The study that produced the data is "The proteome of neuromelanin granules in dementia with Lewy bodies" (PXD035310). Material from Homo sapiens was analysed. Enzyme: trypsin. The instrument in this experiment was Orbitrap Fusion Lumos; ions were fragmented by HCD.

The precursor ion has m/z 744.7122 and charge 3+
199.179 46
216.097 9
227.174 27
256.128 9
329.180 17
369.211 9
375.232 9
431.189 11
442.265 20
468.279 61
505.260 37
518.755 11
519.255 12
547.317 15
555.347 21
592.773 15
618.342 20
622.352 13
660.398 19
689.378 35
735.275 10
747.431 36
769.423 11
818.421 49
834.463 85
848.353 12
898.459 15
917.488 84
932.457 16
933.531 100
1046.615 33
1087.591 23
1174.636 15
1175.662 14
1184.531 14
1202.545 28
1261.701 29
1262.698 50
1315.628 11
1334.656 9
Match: (+57.02)-TPLVPGFEC(+57.02)SGIVEALGDSVK
Posterior probability: 65%
Could also be: none of these (confidence 35%)
Precursor neutral mass: 2231.115 Da
Identified fragments:
505.260 y(5)
618.342 y(6)
689.378 y(7)
818.421 y(8)
917.488 y(9)
1087.591 y(11)
1174.636 y(12)
1334.656 y(13)
932.457 y(18)^2
256.128 b(2)
369.211 b(3)
468.279 b(4)
622.352 b(6)
769.423 b(7)
898.459 b(8)
1202.545 b(11)
1315.628 b(12)
547.317 b(5)-H2O
1184.531 b(11)-H2O
431.189 int PGFE